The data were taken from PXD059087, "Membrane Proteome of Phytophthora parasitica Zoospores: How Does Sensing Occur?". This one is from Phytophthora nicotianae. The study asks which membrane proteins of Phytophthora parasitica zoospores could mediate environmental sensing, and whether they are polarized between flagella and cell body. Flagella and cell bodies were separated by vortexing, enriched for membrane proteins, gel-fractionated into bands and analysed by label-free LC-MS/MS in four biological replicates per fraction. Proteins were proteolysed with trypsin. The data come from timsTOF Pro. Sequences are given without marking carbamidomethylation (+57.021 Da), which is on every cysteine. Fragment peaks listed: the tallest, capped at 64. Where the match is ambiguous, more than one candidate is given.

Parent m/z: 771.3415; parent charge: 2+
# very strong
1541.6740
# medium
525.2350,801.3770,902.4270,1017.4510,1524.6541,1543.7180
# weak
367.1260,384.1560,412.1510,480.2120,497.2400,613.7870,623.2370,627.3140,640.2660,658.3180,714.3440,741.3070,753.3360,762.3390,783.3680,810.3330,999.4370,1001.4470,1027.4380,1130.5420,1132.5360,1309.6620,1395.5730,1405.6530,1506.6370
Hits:
  [-17.0265]-QDANIDTSSDDIHK, 0.99
Elemental formula: C62H96N18O28
Mass error: +2.8 ppm
Backbone bonds with an ion: 8 of 13
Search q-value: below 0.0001
Protein's organism: Phytophthora nicotianae
Neutral mass: 1540.668 Da
Stretches of unproven order: Q1-D2, A3-N4, D10-H13
Annotation: 1541.6740 is parent, 1017.4510 is y9, 902.4270 is y8, 525.2350 is b5, 801.3770 is y7, 412.1510 is b4, 497.2400 is a5, 762.3390 is parent-H2O²⁺, 741.3070 is b7, 1130.5420 is y10, 640.2660 is b6, 623.2370 is b6-NH3, 714.3440 is y6, 999.4370 is y9-H2O, 384.1560 is a4, 627.3140 is y5, 810.3330 is b8-H2O, 1395.5730 is b13, 783.3680 is y7-H2O, 658.3180 is y12²⁺, 613.7870 is y11-H2O²⁺